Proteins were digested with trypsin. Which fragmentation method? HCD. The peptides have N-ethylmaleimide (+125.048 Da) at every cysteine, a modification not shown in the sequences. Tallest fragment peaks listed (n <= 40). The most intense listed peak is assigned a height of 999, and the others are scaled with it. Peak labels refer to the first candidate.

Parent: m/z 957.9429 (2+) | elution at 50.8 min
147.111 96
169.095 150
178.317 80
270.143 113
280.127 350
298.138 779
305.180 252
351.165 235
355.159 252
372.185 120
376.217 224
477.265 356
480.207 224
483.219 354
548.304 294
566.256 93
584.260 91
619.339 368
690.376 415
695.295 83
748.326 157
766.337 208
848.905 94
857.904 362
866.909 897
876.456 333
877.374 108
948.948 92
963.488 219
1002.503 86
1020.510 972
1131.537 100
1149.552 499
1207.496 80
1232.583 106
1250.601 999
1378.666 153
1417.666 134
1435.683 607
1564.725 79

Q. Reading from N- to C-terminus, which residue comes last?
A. K = lysine.

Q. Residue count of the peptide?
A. The peptide has 20 residues.

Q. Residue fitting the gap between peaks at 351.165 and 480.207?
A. A difference of 129.042 is observed; it matches glutamate (E), residue mass 129.043.

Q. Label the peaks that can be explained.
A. 147.111 (y1 +K), 305.180 (y3 +SA), 376.217 (y4 +A), 477.265 (y5 +T), 548.304 (y6 +A), 619.339 (y7 +A), 690.376 (y8 +A), 876.456 (y9 +W), 963.488 (y10 +S), 1020.510 (y11 +G), 1149.552 (y12 +E), 1250.601 (y13 +T), 1378.666 (y14 +Q), 1435.683 (y15 +G), 1564.725 (y16 +E), 866.909 (y18 2+ +PA), 280.127 (b3 +(-17.03)-QAP), 351.165 (b4 +A), 480.207 (b5 +E), 766.337 (b8 +GQT), 1002.503 (y11-H2O), 1131.537 (y12-H2O), 1232.583 (y13-H2O), 1417.666 (y15-H2O), 857.904 (y18-H2O 2+), 748.326 (b8-H2O), 877.374 (b9-H2O), 1207.496 (b12-H2O), 948.948 (precursor-H2O 2+), 169.095 (int(AP)), 298.138 (int(PAE)), 355.159 (int(PAEG)), 483.219 (int(PAEGQ))

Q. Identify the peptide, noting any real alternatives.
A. {"(-17.03)-QAPAEGQTEGSWAAATASAK": 0.99}